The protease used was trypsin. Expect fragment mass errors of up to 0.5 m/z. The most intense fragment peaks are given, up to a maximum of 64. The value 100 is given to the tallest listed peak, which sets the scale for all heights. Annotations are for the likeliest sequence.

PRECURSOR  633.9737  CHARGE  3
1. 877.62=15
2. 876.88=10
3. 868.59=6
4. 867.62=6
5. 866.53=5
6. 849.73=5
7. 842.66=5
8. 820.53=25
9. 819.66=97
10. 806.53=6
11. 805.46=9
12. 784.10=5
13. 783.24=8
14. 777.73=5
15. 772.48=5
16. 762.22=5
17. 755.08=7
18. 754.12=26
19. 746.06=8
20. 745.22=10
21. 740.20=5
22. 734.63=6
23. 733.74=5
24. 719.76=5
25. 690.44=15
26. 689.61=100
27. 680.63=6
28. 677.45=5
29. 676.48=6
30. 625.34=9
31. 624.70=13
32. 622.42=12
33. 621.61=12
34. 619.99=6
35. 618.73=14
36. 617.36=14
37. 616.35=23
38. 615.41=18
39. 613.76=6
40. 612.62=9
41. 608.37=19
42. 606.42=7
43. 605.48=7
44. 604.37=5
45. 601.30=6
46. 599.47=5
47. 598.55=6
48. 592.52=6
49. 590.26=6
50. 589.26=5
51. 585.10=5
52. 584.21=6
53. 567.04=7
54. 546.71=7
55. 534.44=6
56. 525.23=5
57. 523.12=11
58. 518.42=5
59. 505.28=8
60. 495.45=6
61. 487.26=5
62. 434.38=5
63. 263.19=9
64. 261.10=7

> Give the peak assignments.
263.19 b2 | 434.38 y4 | 505.28 b4-H2O | 523.12 b4 | 676.48 y6 | 689.61 y12^2+ | 754.12 y13^2+ | 805.46 y7 | 806.53 y7 M+1 | 819.66 y14^2+ | 876.88 y15^2+

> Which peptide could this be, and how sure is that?
FDMEPIKSFEELTGEK
Certainty: very high

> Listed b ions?
b2 and b4.